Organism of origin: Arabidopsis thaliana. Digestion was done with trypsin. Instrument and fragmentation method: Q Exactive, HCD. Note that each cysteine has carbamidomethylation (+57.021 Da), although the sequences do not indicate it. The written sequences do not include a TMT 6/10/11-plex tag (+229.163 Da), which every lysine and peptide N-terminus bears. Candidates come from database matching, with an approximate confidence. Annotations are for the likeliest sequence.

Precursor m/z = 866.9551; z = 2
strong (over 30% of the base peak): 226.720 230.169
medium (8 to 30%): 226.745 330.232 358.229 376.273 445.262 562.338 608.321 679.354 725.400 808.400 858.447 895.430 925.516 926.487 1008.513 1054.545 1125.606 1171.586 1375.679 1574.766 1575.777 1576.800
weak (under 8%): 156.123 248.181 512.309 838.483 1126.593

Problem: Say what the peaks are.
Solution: 230.169: tag ion, 725.400: y4, 562.338: y3, 358.229: b1, 376.273: y1, 608.321: b3, 808.400: b5, 445.262: b2, 895.430: b6, 925.516: y6, 1125.606: y8, 1375.679: y10, 1008.513: b7, 330.232: a1, 1054.545: y7, 1171.586: b8, 858.447: precursor-NH3^2, 679.354: b4, 838.483: y5, 1126.593: y8 13C

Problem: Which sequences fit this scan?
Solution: {"QSYAESIYGEK": 0.99}

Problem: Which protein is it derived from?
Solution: GDSL esterase/lipase At5g62930 (At5g62930, Q9FM04), residues 128 to 138; number of other genes with the same peptide: 3.

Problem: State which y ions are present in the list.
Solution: y1, y3, y4, y5, y6, y7, y8 and y10.

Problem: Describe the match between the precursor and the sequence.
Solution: Calculated m/z 866.9615 implies an error of -7.4 ppm.